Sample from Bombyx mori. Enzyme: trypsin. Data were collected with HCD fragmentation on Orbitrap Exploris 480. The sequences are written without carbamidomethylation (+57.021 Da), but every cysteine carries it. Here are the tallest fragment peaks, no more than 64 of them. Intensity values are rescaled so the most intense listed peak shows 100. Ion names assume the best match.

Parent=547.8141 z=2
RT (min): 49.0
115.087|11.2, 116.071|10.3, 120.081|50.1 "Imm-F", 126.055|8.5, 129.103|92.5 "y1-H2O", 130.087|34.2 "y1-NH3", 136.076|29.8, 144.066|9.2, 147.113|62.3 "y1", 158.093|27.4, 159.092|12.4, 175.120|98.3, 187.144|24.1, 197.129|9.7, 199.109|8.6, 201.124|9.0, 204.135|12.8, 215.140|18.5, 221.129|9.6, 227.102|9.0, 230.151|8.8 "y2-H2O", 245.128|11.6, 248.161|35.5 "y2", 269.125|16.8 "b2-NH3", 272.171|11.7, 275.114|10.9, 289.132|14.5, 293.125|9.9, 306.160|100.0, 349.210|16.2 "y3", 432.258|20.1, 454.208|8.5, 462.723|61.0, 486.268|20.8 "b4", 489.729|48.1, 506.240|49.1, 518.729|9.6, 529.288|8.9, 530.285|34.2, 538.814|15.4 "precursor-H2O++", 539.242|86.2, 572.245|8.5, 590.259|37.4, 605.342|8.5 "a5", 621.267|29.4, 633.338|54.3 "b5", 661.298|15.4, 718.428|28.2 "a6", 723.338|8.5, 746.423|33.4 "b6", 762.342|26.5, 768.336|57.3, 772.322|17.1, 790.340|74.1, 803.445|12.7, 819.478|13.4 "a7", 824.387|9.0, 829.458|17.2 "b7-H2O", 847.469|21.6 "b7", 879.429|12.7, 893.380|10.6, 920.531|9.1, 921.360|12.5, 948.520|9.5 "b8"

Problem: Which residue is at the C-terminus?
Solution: Residue: lysine (K).

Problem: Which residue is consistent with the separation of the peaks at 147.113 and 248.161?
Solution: The gap comes to 101.048. The residue that fits is threonine (T), residue mass 101.048.

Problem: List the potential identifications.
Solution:
#1 RESIFITTK (prob. 0.99)

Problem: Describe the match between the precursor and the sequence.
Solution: The deviation from the calculated m/z of 547.8139 is +0.4 ppm.